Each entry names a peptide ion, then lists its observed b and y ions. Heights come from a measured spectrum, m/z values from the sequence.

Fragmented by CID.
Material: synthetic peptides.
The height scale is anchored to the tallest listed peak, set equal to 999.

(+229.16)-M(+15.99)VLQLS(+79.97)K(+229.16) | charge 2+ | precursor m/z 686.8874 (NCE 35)
376.276 999 y1
377.206 340 b1
449.254 10 y5 2+
476.274 240 b2
543.274 160 y2
589.358 370 b3
656.358 320 y3
717.417 250 b4
784.417 30 y4
830.501 240 b5
897.501 190 y5
996.569 140 y6
997.499 90 b6

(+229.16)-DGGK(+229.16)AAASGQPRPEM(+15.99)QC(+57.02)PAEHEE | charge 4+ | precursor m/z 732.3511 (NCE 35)
345.197 30 b1
414.162 90 y3
444.271 20 b5 2+
479.790 40 b6 2+
515.308 30 b7 2+
518.963 70 b12 3+
543.205 30 y4
558.824 20 b8 2+
585.247 50 y14 3+
587.335 10 b9 2+
594.328 100 b14 3+
614.242 10 y5
643.340 50 b15 3+
651.364 120 b10 2+
656.944 150 y17 3+
680.623 30 y18 3+
686.761 90 y11 2+
699.891 20 b11 2+
704.302 30 y19 3+
711.294 120 y6
739.370 170 b17 3+
764.811 30 y12 2+
771.721 30 b18 3+
777.941 30 b12 2+
795.400 310 b19 3+
813.338 30 y13 2+
823.388 10 y20 3+
826.468 20 b13 2+
838.414 999 b20 3+
861.402 60 y22 3+
871.325 10 y7
884.100 60 b21 3+
890.989 20 b14 2+
984.912 10 y17 2+
1020.431 20 y18 2+
1028.536 10 b16 2+
1055.949 10 y19 2+
1108.551 10 b17 2+
1257.118 20 b20 2+

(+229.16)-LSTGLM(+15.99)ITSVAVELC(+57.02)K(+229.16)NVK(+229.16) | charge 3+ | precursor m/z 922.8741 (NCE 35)
376.276 333 y1
610.383 666 y6 2+
701.440 333 b5
848.475 333 b6
903.532 999 y12 2+
1106.676 333 y5
1146.639 333 b17 2+
1196.173 999 b18 2+
1212.684 666 y18 2+

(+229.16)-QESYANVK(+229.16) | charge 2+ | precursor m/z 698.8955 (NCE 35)
330.716 160 y4 2+
358.229 400 b1
376.276 689 y1
412.247 20 y5 2+
475.344 210 y2
487.271 729 b2
520.285 30 y7 2+
574.303 410 b3
589.387 739 y3
660.424 749 y4
737.367 260 b4
808.404 340 b5
823.488 390 y5
910.520 999 y6
922.447 370 b6
1021.515 549 b7
1039.562 749 y7

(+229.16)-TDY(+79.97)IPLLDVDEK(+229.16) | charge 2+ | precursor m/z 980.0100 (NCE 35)
331.218 30 b1
376.276 330 y1
446.245 230 b2
474.266 20 y6 2+
505.318 569 y2
579.334 10 y8 2+
620.345 160 y3
635.876 20 y9 2+
689.274 180 b3
719.414 659 y4
757.391 70 y10 2+
802.359 609 b4
814.905 110 y11 2+
834.441 450 y5
899.411 280 b5
947.525 839 y6
1012.495 190 b6
1060.609 60 y7
1125.579 200 b7
1157.661 999 y8
1240.606 360 b8
1270.746 80 y9
1339.675 70 b9
1454.702 280 b10
1513.775 170 y10
1583.744 70 b11
1628.802 50 y11

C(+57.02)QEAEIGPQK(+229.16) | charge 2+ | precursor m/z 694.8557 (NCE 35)
289.096 60 b2
376.276 130 y1
418.139 80 b3
486.290 20 y7 2+
489.176 90 b4
504.334 30 y2
550.811 20 y8 2+
601.387 450 y3
614.840 10 y9 2+
618.219 170 b5
658.409 999 y4
731.303 310 b6
771.493 340 y5
788.324 160 b7
900.535 150 y6
971.572 90 y7
1013.436 40 b9
1100.615 60 y8

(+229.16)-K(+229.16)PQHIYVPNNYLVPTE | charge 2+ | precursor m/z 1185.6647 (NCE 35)
587.428 80 b1
684.481 60 b2
812.539 20 b3
825.480 30 b10 2+
907.012 100 b11 2+
949.463 80 y8
963.554 190 b12 2+
1013.088 999 b13 2+
1046.515 40 y9
1062.682 70 b5
1145.584 10 y10
1225.746 80 b6
1324.814 400 b7